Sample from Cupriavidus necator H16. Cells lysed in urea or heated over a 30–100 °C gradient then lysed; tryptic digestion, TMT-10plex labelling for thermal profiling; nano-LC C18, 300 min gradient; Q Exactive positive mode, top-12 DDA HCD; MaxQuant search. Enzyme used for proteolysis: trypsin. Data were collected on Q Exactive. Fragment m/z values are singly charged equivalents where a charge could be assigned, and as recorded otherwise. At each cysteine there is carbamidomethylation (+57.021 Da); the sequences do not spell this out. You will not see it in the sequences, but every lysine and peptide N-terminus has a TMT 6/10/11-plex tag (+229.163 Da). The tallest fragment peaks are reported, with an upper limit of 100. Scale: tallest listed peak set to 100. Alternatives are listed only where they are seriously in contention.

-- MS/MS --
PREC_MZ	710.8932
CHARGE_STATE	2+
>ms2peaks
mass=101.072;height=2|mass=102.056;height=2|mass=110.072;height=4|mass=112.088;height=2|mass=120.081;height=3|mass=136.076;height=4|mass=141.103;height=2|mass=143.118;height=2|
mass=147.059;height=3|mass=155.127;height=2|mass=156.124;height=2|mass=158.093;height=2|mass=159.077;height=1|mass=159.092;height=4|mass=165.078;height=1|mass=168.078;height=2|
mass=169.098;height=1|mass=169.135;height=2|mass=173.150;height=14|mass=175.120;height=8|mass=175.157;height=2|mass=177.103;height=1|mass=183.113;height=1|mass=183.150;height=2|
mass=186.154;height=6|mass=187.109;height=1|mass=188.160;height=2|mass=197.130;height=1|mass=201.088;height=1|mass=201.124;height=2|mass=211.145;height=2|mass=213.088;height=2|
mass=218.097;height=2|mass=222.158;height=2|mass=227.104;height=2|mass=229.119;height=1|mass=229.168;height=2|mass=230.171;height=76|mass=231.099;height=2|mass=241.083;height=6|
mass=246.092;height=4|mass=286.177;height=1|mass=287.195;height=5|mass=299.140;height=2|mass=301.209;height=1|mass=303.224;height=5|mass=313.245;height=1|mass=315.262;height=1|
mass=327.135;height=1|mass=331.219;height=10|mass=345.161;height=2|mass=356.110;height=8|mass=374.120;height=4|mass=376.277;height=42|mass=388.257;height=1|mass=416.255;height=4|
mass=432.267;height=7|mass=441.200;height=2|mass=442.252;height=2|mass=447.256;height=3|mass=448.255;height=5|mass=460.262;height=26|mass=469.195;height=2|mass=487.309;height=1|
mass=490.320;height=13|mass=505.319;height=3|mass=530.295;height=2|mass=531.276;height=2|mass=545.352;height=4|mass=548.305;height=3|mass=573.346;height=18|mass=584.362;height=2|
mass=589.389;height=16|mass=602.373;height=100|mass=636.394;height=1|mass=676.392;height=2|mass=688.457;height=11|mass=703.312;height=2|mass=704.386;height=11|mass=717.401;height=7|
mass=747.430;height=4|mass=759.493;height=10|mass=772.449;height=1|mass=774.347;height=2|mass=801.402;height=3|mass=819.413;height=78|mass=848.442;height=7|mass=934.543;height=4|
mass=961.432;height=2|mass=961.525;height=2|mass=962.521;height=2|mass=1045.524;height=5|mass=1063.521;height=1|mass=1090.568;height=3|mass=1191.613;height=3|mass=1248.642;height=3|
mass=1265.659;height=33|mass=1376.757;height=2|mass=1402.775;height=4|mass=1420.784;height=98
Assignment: TELMDPEK - confident
PTMs: only the fixed ones
Calculated mass: 1419.7685 Da
Precursor error: +2.3 ppm
Explained intensity: 65%
Cleavages seen: 7 of 7
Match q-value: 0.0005
Protein match: Malic enzyme (NAD-binding) (maeA, Q0K6Z3)
Position in protein: 246-253
Neutral mass: 1419.772 Da
Order taken from the database: none
Fragment annotation: 602.373 is y3; 1420.784 is precursor; 819.413 is b5; 230.171 is tag ion; 376.277 is y1; 460.262 is b2; 573.346 is b3; 704.386 is b4; 331.219 is b1; 432.267 is a2; 717.401 is y4; 848.442 is y5; 303.224 is a1; 545.352 is a3; 505.319 is y2; 801.402 is b5-H2O; 1090.568 is y7; 584.362 is y3-H2O; 102.056 is E immonium; 442.252 is b2-H2O; 676.392 is a4; 961.525 is y6; 213.088 is int DP; 227.104 is int PE; 487.309 is y2-H2O